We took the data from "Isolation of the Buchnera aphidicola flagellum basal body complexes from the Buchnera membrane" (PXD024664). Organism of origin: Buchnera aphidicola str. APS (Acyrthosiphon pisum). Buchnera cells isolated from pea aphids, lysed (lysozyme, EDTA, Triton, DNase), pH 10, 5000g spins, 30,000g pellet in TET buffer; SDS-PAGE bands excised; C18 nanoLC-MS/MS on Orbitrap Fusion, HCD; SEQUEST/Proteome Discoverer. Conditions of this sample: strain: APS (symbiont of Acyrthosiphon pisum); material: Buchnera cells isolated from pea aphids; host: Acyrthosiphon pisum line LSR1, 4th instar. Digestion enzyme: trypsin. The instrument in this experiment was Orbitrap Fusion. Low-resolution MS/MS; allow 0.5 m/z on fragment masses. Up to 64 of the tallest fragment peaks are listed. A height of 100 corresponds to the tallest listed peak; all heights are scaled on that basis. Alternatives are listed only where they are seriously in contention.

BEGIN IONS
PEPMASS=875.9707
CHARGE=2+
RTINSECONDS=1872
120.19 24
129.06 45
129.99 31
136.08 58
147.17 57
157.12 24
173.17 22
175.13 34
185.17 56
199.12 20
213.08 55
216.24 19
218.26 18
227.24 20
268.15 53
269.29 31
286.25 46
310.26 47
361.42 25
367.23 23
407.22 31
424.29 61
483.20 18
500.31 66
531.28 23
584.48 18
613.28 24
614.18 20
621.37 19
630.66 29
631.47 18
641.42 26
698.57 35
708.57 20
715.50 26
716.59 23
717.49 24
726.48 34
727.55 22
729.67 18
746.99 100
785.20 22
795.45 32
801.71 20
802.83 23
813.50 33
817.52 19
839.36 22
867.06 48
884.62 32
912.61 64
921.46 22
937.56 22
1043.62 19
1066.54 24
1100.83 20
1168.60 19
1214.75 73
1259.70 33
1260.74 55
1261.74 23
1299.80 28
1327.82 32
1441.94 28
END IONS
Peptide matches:
1. VREDILSVSTNINYK (0.98)
PTMs: none
Chemical formula: C76H127N21O26
Calculated monoisotopic mass: 1749.9261 Da
Precursor mass error: +0.4 ppm
Neutral mass: 1749.927 Da
Order taken from the database: V1-D4, S9-N11
Peak assignments:
136.08: Y immonium
147.17: y1
310.26: y2
367.23: b3-H2O
407.22: y3-NH3 or b7^2
424.29: y3
483.20: b4-NH3
500.31: b4
613.28: b5
708.57: b6-H2O
726.48: b6
795.45: b7-H2O
813.50: b7
817.52: y14-H2O^2
839.36: y7
867.06: p-H2O^2
912.61: b8
921.46: y8-NH3
1214.75: b11
1299.80: a12
1327.82: b12
1441.94: b13